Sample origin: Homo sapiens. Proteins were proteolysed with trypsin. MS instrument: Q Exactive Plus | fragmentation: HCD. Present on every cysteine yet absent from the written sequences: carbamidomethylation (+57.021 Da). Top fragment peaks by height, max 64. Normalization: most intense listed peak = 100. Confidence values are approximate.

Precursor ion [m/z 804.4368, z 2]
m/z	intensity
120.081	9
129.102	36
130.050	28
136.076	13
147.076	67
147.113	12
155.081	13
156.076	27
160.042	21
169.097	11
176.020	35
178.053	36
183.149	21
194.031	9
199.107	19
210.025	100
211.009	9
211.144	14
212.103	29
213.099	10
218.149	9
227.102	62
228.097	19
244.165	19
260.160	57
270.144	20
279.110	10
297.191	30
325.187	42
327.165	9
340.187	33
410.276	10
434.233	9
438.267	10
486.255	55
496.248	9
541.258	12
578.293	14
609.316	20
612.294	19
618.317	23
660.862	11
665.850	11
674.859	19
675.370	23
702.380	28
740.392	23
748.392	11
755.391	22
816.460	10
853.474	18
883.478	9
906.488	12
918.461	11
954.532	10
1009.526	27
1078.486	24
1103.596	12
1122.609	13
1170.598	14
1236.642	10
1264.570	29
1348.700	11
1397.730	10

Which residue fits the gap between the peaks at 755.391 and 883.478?
The spacing comes out at 128.087. That corresponds to lysine (K), residue mass 128.095.

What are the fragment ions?
147.076 y1
260.160 y2
486.255 y4
325.187 b4
340.187 internal-PEI
297.191 a4
212.103 internal-PGG
130.050 y1-NH3
755.391 y7
183.149 a2
270.144 internal-PAT
674.859 b14++
853.474 b9
1170.598 y11
211.144 b2
1122.609 b12
541.258 internal-PGGLSE
1348.700 b14
665.850 b14-H2O++
1397.730 y14
410.276 a5
438.267 b5
954.532 y9
883.478 y8

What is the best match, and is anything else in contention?
IPGGLSEAKPATPEIQ [confident, 99%]